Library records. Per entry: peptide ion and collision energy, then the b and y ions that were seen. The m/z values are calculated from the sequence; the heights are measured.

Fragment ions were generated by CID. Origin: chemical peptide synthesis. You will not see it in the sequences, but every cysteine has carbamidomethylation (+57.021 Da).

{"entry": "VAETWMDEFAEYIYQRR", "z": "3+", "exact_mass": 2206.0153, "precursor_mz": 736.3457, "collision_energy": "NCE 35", "mz": [230.143, 300.155, 331.220, 368.217, 401.203, 449.748, 459.279, 514.270, 549.788, 587.282, 622.342, 623.322, 687.844, 718.323, 745.357, 810.877, 833.350, 898.489, 903.917, 954.441, 962.392, 1016.959, 1018.962, 1027.532, 1054.481, 1098.569, 1109.461, 1180.498, 1245.637, 1309.541, 1374.680, 1472.604, 1489.707, 1585.688], "intensity": [8, 287, 32, 53, 491, 186, 40, 226, 89, 749, 139, 735, 1026, 1802, 2976, 7817, 144, 115, 6957, 7529, 83, 64, 9999, 25, 2458, 46, 9, 17, 9, 21, 17, 7, 21, 6], "assignment": ["y3++", "b3", "y2", "y5++", "b4", "y6++", "y3", "y7++", "y8++", "b5", "y4", "y9++", "y10++", "b6", "y11++", "y12++", "b7", "y6", "y13++", "y14++", "b8", "b16++", "y15++", "y7", "y16++", "y8", "b9", "b10", "y9", "b11", "y10", "b12", "y11", "b13"]}

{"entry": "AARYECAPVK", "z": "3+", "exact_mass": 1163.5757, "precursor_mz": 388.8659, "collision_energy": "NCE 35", "mz": [143.081, 147.113, 150.095, 172.121, 207.639, 231.627, 246.181, 287.655, 296.148, 299.183, 343.234, 352.176, 376.163, 411.682, 414.271, 433.707, 460.208, 462.246, 509.742, 511.758, 547.277, 574.302, 591.289, 703.344, 751.319, 822.356, 866.408, 919.409], "intensity": [777, 976, 66, 662, 301, 315, 280, 1723, 2912, 442, 9999, 751, 4985, 4382, 4775, 318, 1313, 403, 718, 7504, 4958, 3789, 1363, 138, 626, 593, 40, 1], "assignment": ["b2", "y1", "b3++", "y3++", "y4++", "b4++", "y2", "y5++", "b5++", "b3", "y3", "y6++", "b6++", "b7++", "y4", "y7++", "b8++", "b4", "b9++", "y8++", "y9++", "y5", "b5", "y6", "b6", "b7", "y7", "b8"]}

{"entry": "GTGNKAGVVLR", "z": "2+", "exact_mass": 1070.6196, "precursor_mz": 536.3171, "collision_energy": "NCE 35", "mz": [159.076, 175.119, 216.098, 229.622, 265.140, 272.184, 288.203, 293.651, 307.703, 330.141, 343.185, 371.750, 387.271, 428.772, 449.261, 457.283, 458.236, 486.340, 507.806, 529.273, 543.361, 586.294, 614.398, 685.363, 742.493, 784.431, 856.536, 897.515, 913.558, 1014.605], "intensity": [98, 693, 28, 58, 210, 60, 729, 19, 8, 485, 52, 724, 1608, 465, 665, 2350, 484, 600, 588, 838, 5878, 153, 9999, 603, 1686, 654, 244, 719, 449, 6], "assignment": ["b2", "y1", "b3", "b5++", "b6++", "y5++", "y2", "b7++", "y6++", "b4", "b8++", "y7++", "y3", "y8++", "b10++", "y9++", "b5", "y4", "y10++", "b6", "y5", "b7", "y6", "b8", "y7", "b9", "y8", "b10", "y9", "y10"]}

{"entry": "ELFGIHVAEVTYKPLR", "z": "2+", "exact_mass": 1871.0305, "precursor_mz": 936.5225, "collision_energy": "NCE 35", "mz": [288.203, 385.256, 390.202, 434.240, 447.224, 503.290, 513.351, 548.295, 560.308, 588.343, 656.872, 676.414, 680.351, 697.367, 713.414, 741.925, 744.398, 777.462, 796.435, 815.459, 849.467, 867.472, 872.001, 876.530, 996.515, 1005.573, 1076.610, 1095.583, 1175.678, 1196.631, 1312.737, 1359.694, 1425.821, 1482.843, 1487.789, 1584.842, 1629.911, 1697.926, 1742.995], "intensity": [34, 1855, 44, 36, 433, 27, 1341, 40, 393, 186, 1911, 1256, 738, 2053, 616, 1765, 103, 2802, 3325, 3310, 614, 1047, 670, 2448, 1316, 2624, 9999, 1398, 4624, 376, 5829, 618, 256, 375, 1039, 24, 92, 214, 4], "assignment": ["y2", "y3", "b3", "b8++", "b4", "y8++", "y4", "b10++", "b5", "y10++", "y11++", "y5", "b12++", "b6", "y12++", "y13++", "b13++", "y6", "b7", "y14++", "b15++", "b8", "y15++", "y7", "b9", "y8", "y9", "b10", "y10", "b11", "y11", "b12", "y12", "y13", "b13", "b14", "y14", "b15", "y15"]}

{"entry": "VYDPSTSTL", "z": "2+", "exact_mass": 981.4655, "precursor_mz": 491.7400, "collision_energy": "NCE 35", "mz": [233.150, 263.139, 320.182, 378.166, 421.229, 475.219, 508.261, 562.251, 605.314, 663.298, 720.341, 750.330, 851.378], "intensity": [931, 2971, 2280, 3911, 1782, 3613, 9964, 988, 3599, 4355, 2876, 1461, 9999], "assignment": ["y2", "b2", "y3", "b3", "y4", "b4", "y5", "b5", "y6", "b6", "y7", "b7", "b8"]}